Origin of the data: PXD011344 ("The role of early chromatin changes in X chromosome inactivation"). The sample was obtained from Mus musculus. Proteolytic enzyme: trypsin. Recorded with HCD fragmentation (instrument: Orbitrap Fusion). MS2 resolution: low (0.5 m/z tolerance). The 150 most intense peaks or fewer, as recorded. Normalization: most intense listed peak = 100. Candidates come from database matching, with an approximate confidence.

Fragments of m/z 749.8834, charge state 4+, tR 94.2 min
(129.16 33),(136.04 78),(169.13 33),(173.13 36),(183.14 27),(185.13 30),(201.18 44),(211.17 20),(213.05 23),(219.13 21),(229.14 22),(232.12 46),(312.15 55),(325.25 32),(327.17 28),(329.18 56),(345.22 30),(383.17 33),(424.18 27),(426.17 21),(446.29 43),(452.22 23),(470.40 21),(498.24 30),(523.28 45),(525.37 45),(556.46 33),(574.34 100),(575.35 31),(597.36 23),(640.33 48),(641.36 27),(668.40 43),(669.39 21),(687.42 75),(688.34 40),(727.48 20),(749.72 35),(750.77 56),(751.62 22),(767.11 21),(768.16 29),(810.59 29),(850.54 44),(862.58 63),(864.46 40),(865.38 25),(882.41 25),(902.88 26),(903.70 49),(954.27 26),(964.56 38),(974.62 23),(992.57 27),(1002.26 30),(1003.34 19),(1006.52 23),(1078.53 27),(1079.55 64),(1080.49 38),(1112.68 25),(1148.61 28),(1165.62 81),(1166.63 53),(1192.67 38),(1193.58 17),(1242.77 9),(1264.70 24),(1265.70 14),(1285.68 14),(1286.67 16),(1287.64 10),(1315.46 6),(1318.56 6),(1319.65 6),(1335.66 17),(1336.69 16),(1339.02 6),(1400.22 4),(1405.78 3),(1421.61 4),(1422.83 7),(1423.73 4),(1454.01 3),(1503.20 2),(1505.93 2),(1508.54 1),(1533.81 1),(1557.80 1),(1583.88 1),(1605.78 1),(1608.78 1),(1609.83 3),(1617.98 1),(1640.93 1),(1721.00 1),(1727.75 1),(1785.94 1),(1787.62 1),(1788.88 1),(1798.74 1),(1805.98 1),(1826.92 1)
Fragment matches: 232.12: y2 +GR; 345.22: y3 +L; 446.29: y4 +T; 574.34: y5 +Q; 687.42: y6 +I; 850.54: y7 +Y; 964.56: y8 +N; 1078.53: y9 +N; 1165.62: y10 +S; 1264.70: y11 +V; 1335.66: y12 +A; 668.40: y12^2+; 1422.83: y13 +S; 1608.78: y15 +DA; 902.88: y17^2+ +PV; 201.18: b2 +TV; 329.18: b3 +Q; 426.17: b4 +P; 525.37: b5 +V; 810.59: b8 +PMG; 1079.55: b11 +PDG; 1192.67: b12 +L; 327.17: y3-H2O; 1148.61: y10-NH3; 1405.78: y13-NH3; 183.14: b2-H2O; 173.13: a2; 136.04: imm(Y); 575.35: y5 isotope; 688.34: y6 isotope; 1080.49: b11 isotope; 1166.63: y10 isotope; 1193.58: b12 isotope; 1265.70: y11 isotope; 1336.69: y12 isotope; 1423.73: y13 isotope
Interpretation: TVQPVPMGPDGLPVDASAVSNNYIQTLGR
ID confidence: confident
Formula: C130H210N36O43S | Precursor mass error: -0.9 ppm | Explained intensity: 51%